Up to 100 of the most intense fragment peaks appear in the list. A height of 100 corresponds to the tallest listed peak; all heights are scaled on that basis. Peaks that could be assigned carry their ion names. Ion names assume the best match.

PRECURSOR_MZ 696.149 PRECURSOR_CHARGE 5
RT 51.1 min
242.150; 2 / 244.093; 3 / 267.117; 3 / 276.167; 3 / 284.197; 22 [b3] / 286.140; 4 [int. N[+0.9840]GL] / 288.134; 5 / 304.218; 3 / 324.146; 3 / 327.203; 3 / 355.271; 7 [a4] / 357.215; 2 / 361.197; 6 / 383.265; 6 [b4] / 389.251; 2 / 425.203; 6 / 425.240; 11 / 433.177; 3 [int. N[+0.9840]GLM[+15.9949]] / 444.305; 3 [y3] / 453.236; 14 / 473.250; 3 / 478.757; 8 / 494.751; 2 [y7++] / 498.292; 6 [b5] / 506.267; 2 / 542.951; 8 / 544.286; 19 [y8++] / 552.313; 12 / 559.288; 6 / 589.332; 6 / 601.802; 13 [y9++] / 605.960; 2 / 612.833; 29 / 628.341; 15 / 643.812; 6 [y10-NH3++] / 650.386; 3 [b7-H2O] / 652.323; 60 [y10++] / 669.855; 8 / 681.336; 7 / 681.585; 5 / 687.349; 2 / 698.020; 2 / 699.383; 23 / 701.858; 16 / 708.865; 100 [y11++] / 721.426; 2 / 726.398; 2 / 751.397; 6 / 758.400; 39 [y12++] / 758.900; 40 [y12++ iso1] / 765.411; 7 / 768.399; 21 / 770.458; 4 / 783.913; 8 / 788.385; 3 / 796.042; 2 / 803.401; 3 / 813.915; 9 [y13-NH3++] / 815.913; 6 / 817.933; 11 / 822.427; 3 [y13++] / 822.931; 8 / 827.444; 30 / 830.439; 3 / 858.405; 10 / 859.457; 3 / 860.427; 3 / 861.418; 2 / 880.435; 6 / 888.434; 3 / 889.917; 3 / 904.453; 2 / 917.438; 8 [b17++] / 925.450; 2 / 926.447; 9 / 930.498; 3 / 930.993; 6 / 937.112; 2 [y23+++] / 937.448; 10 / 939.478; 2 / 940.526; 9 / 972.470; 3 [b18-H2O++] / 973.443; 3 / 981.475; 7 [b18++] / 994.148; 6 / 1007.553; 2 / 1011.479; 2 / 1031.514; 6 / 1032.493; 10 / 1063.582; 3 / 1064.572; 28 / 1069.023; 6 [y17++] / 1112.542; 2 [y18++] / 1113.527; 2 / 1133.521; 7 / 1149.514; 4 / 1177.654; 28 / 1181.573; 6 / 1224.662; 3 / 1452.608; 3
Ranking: {"LGLVN[+0.9840]GLM[+15.9949]TTVHSYTNDQVLTDVYHEDLRR": "85%", "anything else": "15%"}
PTMs: deamidation on N5 and oxidation on M8; Bond coverage: 14 of 29; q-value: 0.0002; Taxon: Cupriavidus necator; Neutral mass: 3475.709 Da; Residues whose order the peaks leave open: L1-L3, G6-L7, M8-H12, Y14-D17, Y24-D27, L28-R30

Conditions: This one is from Cupriavidus necator H16. Conditions of this sample: strain: H16 (DSM 428); genome: GCA_000009285.2; material: whole cells; setting: chemostat steady state; medium: minimal medium, ammonium limitation (fructose carbon source); dilution rate: 0.20 per hour. The peptides come from proteins digested with trypsin. The measurements used Q Exactive HF as the mass spectrometer and HCD for fragmentation.